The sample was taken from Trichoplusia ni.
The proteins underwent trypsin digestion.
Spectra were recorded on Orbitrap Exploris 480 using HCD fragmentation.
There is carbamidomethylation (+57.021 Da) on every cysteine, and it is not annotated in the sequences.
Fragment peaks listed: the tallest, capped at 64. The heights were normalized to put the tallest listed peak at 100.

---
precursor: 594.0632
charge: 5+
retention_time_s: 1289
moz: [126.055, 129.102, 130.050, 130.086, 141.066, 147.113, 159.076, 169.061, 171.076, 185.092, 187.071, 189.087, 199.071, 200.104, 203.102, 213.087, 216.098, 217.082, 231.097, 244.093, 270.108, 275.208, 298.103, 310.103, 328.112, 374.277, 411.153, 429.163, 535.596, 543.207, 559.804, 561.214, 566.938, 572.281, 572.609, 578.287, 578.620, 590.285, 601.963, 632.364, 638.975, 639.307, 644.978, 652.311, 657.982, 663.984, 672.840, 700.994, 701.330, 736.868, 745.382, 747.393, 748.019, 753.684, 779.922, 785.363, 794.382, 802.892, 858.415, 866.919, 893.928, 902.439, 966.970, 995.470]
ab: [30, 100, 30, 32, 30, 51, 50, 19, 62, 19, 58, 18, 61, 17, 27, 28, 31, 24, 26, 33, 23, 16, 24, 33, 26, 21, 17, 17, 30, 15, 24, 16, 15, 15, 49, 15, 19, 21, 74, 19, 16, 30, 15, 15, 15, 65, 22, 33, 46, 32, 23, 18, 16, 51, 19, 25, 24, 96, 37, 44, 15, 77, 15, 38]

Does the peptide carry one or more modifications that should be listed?
No, none to report.

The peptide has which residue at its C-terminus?
It is lysine (K).

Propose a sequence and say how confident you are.
ESETNEGTEGEAQDQQDKDKDEEVKK
How sure: 0.99

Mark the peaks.
129.10 y1-H2O; 802.89 y13++; 902.44 y15++; 601.96 y15+++; 663.98 y17+++; 199.07 b2-H2O; 187.07 internal-EG; 147.11 y1; 159.08 internal-GT; 866.92 y14++; 995.47 y17++; 858.42 y14-NH3++; 244.09 internal-NE; 736.87 y12-NH3++; 130.09 y1-NH3; 216.10 internal-TN; 141.07 internal-GT-H2O; 535.60 y13+++; 213.09 internal-ET-H2O; 203.10 internal-ET-CO; 328.11 b3-H2O; 231.10 internal-ET; 794.38 y13-NH3++; 217.08 b2; 559.80 y9++; 745.38 y12++; 672.84 y11-NH3++; 374.28 y3; 169.06 internal-EG-H2O; 578.62 y14+++ isotope; 632.36 y5; 189.09 a2; 747.39 y6; 429.16 b4-H2O; 200.10 internal-AQ; 275.21 y2; 561.21 b5; 644.98 y16+++; 578.29 y14+++; 543.21 b5-H2O; 893.93 y15-NH3++; 966.97 y16++

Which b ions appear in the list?
b2 and b5.

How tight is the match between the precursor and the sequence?
The theoretical m/z is 594.0654, which gives an error of -3.8 ppm.